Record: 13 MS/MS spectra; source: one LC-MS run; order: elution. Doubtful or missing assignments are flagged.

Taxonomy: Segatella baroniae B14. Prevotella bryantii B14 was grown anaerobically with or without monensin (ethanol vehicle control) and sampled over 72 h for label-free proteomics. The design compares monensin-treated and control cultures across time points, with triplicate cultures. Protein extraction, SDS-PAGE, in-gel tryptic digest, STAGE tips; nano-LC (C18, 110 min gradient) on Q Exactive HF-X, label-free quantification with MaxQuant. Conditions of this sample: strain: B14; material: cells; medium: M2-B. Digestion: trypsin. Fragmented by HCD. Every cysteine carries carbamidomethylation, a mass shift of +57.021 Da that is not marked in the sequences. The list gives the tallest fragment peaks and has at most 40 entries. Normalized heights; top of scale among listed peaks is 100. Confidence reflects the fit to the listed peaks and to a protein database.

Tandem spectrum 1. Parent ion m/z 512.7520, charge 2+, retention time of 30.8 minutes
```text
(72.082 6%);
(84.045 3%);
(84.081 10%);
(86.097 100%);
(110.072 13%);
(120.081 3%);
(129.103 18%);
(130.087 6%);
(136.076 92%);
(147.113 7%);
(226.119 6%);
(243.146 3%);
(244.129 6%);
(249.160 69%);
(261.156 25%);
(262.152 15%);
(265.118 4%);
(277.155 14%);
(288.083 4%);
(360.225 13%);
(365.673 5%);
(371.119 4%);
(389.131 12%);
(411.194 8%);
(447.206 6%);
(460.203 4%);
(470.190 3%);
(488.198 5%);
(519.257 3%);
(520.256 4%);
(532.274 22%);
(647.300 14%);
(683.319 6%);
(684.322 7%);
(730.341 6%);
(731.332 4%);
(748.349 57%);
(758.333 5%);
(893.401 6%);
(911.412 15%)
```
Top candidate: IYTDGDVNK (prob. 99%)
Calculated monoisotopic mass: 1023.4873 Da
Explained intensity: 85%
Cleavages seen: 7 of 8
From protein: Putative lipoprotein (PBR_0387, D8DV15)
Stretches of unproven order: G5-D6
Assignments: y1 at 147.113; y2 at 261.156; y3 at 360.225; y5 at 532.274; y6 at 647.300; y7 at 748.349; y8 at 911.412; b2 at 277.155; y1-18 at 129.103; y1-17 at 130.087; y2-18 at 243.146; y2-17 at 244.129; y7-18 at 730.341; y7-18(2+) at 365.673; y8-18 at 893.401; y8-18(2+) at 447.206; a2 at 249.160; int. YT at 265.118; int. DGD at 288.083; int. TDGD at 389.131; V immonium at 72.082; K-17 immonium at 84.081; L/I immonium at 86.097; Y immonium at 136.076

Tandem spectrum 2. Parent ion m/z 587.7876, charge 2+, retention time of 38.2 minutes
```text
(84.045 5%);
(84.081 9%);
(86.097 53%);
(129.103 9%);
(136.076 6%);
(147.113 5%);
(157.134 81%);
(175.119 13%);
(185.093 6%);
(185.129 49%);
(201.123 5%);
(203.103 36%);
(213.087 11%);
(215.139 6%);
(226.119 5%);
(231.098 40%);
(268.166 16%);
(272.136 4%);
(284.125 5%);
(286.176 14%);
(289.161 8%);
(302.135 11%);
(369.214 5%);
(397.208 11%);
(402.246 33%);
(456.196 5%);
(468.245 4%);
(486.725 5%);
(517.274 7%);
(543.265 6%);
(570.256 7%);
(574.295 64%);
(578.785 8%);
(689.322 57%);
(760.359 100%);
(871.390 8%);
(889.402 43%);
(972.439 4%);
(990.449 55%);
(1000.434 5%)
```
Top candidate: ALTEADGDLNR (prob. 99%)
Calculated monoisotopic mass: 1173.5626 Da
Explained intensity: 92%
Cleavages seen: 9 of 10
From protein: Elongation factor Ts (tsf, D8DZY5)
Stretches of unproven order: A1-L2
Assignments: y1 at 175.119; y2 at 289.161; y3 at 402.246; y4 at 517.274; y5 at 574.295; y6 at 689.322; y7 at 760.359; y8 at 889.402; y9 at 990.449; b2 at 185.129; b3 at 286.176; y2-17 at 272.136; y8-18 at 871.390; y9-18 at 972.439; y9-18(2+) at 486.725; y10-18(2+) at 543.265; b3-18 at 268.166; b4-18 at 397.208; b5-18 at 468.245; a2 at 157.134; precursor-18(2+) at 578.785; int. TE-28 at 203.103; int. TE-18 at 213.087; int. LT at 215.139; int. TE at 231.098; int. TEA-18 at 284.125; int. TEA at 302.135; E-18 immonium at 84.045; L/I immonium at 86.097

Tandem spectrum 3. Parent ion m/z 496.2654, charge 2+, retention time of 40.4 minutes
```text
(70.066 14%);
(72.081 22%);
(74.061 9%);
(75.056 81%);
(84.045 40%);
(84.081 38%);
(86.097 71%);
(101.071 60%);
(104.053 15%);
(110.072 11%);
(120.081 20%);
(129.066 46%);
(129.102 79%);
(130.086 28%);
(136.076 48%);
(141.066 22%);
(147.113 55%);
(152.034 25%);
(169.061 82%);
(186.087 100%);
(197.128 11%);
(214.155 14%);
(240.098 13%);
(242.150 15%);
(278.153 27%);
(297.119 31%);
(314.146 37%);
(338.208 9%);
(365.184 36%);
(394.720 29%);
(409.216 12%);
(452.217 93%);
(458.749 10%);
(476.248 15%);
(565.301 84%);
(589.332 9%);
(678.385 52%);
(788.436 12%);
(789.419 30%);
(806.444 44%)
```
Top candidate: GQQIISSMK (prob. 99%)
Calculated monoisotopic mass: 990.5168 Da
Explained intensity: 76%
Cleavages seen: 7 of 8
From protein: Subtilase family protein (PBR_1378, D8DSX6)
Stretches of unproven order: G1-Q2
Assignments: y1 at 147.113; y2 at 278.153; y3 at 365.184; y4 at 452.217; y5 at 565.301; y6 at 678.385; y7 at 806.444; b2 at 186.087; b3 at 314.146; y1-18 at 129.102; y1-17 at 130.086; y7-18 at 788.436; y7-17 at 789.419; y7-18(2+) at 394.720; y8-18(2+) at 458.749; b2-17 at 169.061; b3-17 at 297.119; b4-18 at 409.216; int. QI-28 at 214.155; int. QI at 242.150; Q-17 immonium at 84.045; K-17 immonium at 84.081; L/I immonium at 86.097; Q immonium at 101.071; M immonium at 104.053

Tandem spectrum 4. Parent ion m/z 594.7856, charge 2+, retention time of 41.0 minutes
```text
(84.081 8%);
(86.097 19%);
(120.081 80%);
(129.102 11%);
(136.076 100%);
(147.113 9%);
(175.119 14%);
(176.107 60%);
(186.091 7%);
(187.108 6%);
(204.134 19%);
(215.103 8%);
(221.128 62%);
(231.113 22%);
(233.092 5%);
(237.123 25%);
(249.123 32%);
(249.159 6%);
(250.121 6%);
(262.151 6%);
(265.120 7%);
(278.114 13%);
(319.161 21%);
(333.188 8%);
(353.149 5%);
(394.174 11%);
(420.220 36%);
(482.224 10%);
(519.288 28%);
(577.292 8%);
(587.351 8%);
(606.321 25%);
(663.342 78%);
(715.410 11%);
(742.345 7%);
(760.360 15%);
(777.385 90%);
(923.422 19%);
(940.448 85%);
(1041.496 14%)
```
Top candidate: FTYNGSVSASR (prob. 99%)
Calculated monoisotopic mass: 1187.5571 Da
Explained intensity: 78%
Cleavages seen: 10 of 10
From protein: TonB-dependent receptor, plug (PBR_0363, D8DY14)
Stretches of unproven order: none
Assignments: y1 at 175.119; y2 at 262.151; y3 at 333.188; y4 at 420.220; y5 at 519.288; y6 at 606.321; y7 at 663.342; y8 at 777.385; y9 at 940.448; y10 at 1041.496; b2 at 249.123; y8-17 at 760.360; y9-17 at 923.422; b2-18 at 231.113; b3-18 at 394.174; a2 at 221.128; int. SV at 187.108; int. TY-28 at 237.123; int. YN-28 at 250.121; int. TY at 265.120; int. YN at 278.114; F immonium at 120.081; Y immonium at 136.076

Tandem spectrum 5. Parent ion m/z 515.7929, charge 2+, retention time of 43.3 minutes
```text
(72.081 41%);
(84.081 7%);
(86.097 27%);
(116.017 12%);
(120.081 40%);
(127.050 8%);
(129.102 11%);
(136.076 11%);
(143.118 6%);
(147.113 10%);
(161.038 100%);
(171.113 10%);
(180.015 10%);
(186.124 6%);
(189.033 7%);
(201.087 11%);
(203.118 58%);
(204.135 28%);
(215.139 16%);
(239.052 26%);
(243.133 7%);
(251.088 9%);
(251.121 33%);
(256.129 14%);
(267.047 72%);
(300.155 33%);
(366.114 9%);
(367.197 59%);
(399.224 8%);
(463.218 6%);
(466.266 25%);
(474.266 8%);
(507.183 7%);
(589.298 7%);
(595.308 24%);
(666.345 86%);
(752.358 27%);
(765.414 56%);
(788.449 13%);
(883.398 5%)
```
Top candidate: LEGTIIQEK (prob. 90%)
Calculated monoisotopic mass: 1029.5706 Da
Explained intensity: 13%
Cleavages seen: 3 of 8
From protein: Putative tetratricopeptide repeat domain protein (PBR_1693, D8DVT5)
Stretches of unproven order: L1-E2, T4-E8
Assignments: y1 at 147.113; y7 at 788.449; b2 at 243.133; b3 at 300.155; y1-18 at 129.102; a2 at 215.139; K-17 immonium at 84.081; L/I immonium at 86.097
Likely co-fragmented peptide: FMYDNNVK/2 at m/z 515.74, with y4 at 474.266; y5 at 589.298; y6 at 752.358; y7 at 883.398

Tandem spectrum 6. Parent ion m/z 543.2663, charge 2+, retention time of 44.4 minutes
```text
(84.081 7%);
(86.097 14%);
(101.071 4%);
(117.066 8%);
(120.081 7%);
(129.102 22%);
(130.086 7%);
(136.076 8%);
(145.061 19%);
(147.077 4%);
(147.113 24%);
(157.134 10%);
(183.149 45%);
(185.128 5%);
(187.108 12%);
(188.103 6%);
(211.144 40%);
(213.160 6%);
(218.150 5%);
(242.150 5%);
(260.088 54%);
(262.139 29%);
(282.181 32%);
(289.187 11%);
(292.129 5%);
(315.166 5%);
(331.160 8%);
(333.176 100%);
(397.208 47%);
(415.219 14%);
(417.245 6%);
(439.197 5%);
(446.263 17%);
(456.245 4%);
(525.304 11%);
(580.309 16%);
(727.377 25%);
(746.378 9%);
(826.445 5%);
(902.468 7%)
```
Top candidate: SGDVFYQAAK (prob. 99%)
Calculated monoisotopic mass: 1084.5189 Da
Explained intensity: 35%
Cleavages seen: 8 of 9
From protein: Dipeptidyl-peptidase IV (PBR_2001, D8DWG8)
Stretches of unproven order: S1-G2
Assignments: y1 at 147.113; y2 at 218.150; y3 at 289.187; y4 at 417.245; y5 at 580.309; y6 at 727.377; y7 at 826.445; b2 at 145.061; b3 at 260.088; y1-18 at 129.102; y1-17 at 130.086; a2 at 117.066; int. FYQ at 439.197; K-17 immonium at 84.081; Q immonium at 101.071; F immonium at 120.081; Y immonium at 136.076

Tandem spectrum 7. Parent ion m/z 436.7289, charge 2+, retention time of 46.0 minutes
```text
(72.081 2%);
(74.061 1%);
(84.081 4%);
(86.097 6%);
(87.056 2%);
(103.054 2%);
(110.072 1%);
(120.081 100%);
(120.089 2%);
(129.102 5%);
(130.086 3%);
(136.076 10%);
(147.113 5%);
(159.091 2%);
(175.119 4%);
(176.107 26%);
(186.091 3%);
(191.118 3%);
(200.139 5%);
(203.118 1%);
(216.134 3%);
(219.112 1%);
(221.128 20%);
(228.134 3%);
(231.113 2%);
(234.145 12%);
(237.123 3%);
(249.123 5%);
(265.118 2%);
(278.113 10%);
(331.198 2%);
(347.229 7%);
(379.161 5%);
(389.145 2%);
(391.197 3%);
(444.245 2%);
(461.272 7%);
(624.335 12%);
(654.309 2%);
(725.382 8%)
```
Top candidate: FTYNLSK (prob. 99%)
Calculated monoisotopic mass: 871.4440 Da
Explained intensity: 82%
Cleavages seen: 6 of 6
From protein: Outer membrane protein beta-barrel domain-containing protein (PBR_1803, D8DUQ2)
Stretches of unproven order: none
Assignments: y1 at 147.113; y2 at 234.145; y3 at 347.229; y4 at 461.272; y5 at 624.335; y6 at 725.382; b2 at 249.123; y1-18 at 129.102; y1-17 at 130.086; y2-18 at 216.134; y4-17 at 444.245; b2-18 at 231.113; a2 at 221.128; int. NL-28 at 200.139; int. NL at 228.134; int. TY-28 at 237.123; int. TY at 265.118; int. YN at 278.113; int. TYN at 379.161; int. YNL at 391.197; T immonium at 74.061; K-17 immonium at 84.081; L/I immonium at 86.097; N immonium at 87.056; F immonium at 120.081; Y immonium at 136.076

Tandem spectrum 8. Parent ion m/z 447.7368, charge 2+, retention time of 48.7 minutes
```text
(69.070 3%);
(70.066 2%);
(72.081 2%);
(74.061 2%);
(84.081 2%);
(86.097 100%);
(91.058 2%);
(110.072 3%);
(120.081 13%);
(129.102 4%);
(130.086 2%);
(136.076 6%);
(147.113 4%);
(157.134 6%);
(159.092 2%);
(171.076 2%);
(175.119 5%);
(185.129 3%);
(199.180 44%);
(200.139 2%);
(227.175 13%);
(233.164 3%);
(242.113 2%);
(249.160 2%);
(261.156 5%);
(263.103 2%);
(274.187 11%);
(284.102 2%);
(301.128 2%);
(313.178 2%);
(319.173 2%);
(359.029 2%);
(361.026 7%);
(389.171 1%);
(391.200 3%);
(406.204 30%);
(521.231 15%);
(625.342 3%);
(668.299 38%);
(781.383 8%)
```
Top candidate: ILFDSGSR (prob. 99%)
Calculated monoisotopic mass: 893.4607 Da
Explained intensity: 76%
Cleavages seen: 6 of 7
From protein: Aspartyl protease (PBR_1656, D8DVP8)
Stretches of unproven order: G6-S7
Assignments: y1 at 175.119; y3 at 319.173; y4 at 406.204; y5 at 521.231; y6 at 668.299; y7 at 781.383; y7(2+) at 391.200; b2 at 227.175; a2 at 199.180; int. FD at 263.103; L/I immonium at 86.097; F immonium at 120.081

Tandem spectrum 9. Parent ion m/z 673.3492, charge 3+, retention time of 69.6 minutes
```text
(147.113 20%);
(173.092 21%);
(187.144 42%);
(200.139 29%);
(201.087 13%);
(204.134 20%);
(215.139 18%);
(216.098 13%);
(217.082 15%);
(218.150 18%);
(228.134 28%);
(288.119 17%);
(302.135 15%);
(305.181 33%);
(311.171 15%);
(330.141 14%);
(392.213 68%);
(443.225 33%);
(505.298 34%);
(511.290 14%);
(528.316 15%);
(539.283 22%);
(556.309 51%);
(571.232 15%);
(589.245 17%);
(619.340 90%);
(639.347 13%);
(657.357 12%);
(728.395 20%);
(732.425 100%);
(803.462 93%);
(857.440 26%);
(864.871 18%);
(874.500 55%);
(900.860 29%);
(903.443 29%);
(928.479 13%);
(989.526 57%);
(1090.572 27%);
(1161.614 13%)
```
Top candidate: LSQNITAEATDAALNISTGK (prob. 99%)
Calculated monoisotopic mass: 2017.0328 Da
Explained intensity: 88%
Cleavages seen: 16 of 19
From protein: Uncharacterized protein (PBR_0402, D8DUC9)
Stretches of unproven order: L1-N4
Assignments: y1 at 147.113; y2 at 204.134; y3 at 305.181; y4 at 392.213; y5 at 505.298; y6 at 619.340; y7 at 732.425; y8 at 803.462; y9 at 874.500; y10 at 989.526; y11 at 1090.572; y12 at 1161.614; b4 at 443.225; b5 at 556.309; b6 at 657.357; b7 at 728.395; b8 at 857.440; b9 at 928.479; b3-18 at 311.171; b5-17 at 539.283; b6-18 at 639.347; a5 at 528.316; int. TA at 173.092; int. IT-28 at 187.144; int. NI-28 at 200.139; int. AE at 201.087; int. IT at 215.139; int. SQ at 216.098; int. TD at 217.082; int. NI at 228.134; int. ATD at 288.119; int. TAE at 302.135; int. SQN at 330.141

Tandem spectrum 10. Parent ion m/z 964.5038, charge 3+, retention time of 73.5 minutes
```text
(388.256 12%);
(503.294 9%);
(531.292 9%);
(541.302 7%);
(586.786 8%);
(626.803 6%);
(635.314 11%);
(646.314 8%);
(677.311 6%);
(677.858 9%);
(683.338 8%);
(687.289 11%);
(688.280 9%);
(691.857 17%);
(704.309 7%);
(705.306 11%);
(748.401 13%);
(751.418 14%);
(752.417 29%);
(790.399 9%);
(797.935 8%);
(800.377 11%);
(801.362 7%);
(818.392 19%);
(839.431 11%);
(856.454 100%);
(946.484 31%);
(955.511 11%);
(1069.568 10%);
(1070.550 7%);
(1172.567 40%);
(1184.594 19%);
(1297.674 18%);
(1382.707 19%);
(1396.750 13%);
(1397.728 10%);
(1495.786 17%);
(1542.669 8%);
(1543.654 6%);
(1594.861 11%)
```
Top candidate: IRGGSSLNASNDPLIVIDNVPIDNNGVK (prob. 90%)
Calculated monoisotopic mass: 2890.5148 Da
Explained intensity: 61%
Cleavages seen: 11 of 27
From protein: Outer membrane protein (PBR_0332, D8DXY3)
Stretches of unproven order: I1-A9, S10-D12, V20-I22, N24-K28
Assignments: y5 at 531.292; y6 at 646.314; y9 at 955.511; y10 at 1069.568; y11 at 1184.594; y12 at 1297.674; y13 at 1396.750; b9 at 856.454; b12 at 1172.567; b12(2+) at 586.786; b13(2+) at 635.314; b14 at 1382.707; b14(2+) at 691.857; b15 at 1495.786; b15(2+) at 748.401; b16 at 1594.861; b16(2+) at 797.935; b9-17 at 839.431; b13-17(2+) at 626.803; b14-17(2+) at 683.338

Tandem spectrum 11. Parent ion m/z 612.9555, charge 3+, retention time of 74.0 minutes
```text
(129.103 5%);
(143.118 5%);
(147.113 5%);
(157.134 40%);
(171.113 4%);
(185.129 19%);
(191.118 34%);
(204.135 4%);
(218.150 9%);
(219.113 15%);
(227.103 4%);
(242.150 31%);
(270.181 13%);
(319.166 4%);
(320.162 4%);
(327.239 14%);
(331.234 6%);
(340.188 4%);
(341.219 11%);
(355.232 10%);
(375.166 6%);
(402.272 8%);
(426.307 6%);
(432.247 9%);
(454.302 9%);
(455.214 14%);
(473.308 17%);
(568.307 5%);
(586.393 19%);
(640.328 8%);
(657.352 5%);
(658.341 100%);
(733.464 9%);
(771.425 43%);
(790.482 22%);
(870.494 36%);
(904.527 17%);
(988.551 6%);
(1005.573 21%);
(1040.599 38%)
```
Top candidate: MVPFNVDAEDMIQEAK (prob. 60%)
Assignments: y1 at 147.113; y2 at 218.150; y1-18 at 129.103
Likely co-fragmented peptide: AFTNGFIAALAK/2 at m/z 612.34, with b2 at 219.113; b3 at 320.162; y3 at 331.234; y4 at 402.272; y5 at 473.308; y6 at 586.393; y7 at 733.464; y8 at 790.482; y9 at 904.527; y10 at 1005.573

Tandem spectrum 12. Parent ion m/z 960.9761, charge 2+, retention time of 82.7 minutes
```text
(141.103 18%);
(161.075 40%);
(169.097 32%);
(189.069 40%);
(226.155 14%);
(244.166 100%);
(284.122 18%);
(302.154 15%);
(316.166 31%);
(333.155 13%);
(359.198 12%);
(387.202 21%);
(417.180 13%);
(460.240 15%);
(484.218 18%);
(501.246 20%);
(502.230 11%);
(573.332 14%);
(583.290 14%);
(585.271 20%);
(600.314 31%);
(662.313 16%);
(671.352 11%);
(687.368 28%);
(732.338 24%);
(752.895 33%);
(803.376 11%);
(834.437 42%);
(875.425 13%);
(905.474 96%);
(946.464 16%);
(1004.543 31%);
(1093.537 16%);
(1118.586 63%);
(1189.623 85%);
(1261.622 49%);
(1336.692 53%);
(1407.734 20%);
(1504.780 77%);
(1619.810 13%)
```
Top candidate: GMLDPAFANVAFNLTDPK (prob. 99%)
Calculated monoisotopic mass: 1919.9451 Da
Explained intensity: 84%
Cleavages seen: 13 of 17
From protein: Peptidyl-prolyl cis-trans isomerase family protein (PBR_2815, D8DZV4)
Stretches of unproven order: G1-M2, N13-L14, T15-D16, P17-K18
Assignments: y2 at 244.166; y4 at 460.240; y6 at 687.368; y7 at 834.437; y8 at 905.474; y9 at 1004.543; y10 at 1118.586; y11 at 1189.623; y12 at 1336.692; y13 at 1407.734; y14 at 1504.780; y14(2+) at 752.895; y15 at 1619.810; b2 at 189.069; b3 at 302.154; b4 at 417.180; b6 at 585.271; b7 at 732.338; b8 at 803.376; y2-18 at 226.155; a2 at 161.075; int. PA-28 at 141.103; int. PA at 169.097; int. DPA at 284.122; int. PAF at 316.166; int. FAN at 333.155; int. PAFA at 387.202; int. PAFAN at 501.246; int. PAFANV at 600.314

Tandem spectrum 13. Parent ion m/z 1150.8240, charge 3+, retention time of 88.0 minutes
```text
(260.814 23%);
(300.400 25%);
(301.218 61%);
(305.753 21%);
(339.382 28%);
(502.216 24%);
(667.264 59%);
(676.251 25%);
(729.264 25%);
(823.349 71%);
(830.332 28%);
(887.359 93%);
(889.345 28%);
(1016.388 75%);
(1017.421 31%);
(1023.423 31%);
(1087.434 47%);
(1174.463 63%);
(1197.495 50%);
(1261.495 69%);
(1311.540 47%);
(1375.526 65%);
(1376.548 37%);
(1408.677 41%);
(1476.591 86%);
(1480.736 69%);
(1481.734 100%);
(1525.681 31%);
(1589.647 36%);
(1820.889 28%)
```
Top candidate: TMNTNMAVDGIYAMSNFLTNSSAEGYTM(+15.99)EDR (prob. 90%)
Calculated monoisotopic mass: 3449.4520 Da
Explained intensity: 55%
Cleavages seen: 10 of 30
From protein: Putative RagA protein (PBR_0001, D8DXH1)
Stretches of unproven order: T1-F17, T27-R31
Assignments: y5 at 667.264; y6 at 830.332; y7 at 887.359; y8 at 1016.388; y9 at 1087.434; y10 at 1174.463; y11 at 1261.495; y12 at 1375.526; y13 at 1476.591; y14 at 1589.647; y11-64 at 1197.495; y12-64 at 1311.540; b6-17 at 676.251; b10-18 at 1017.421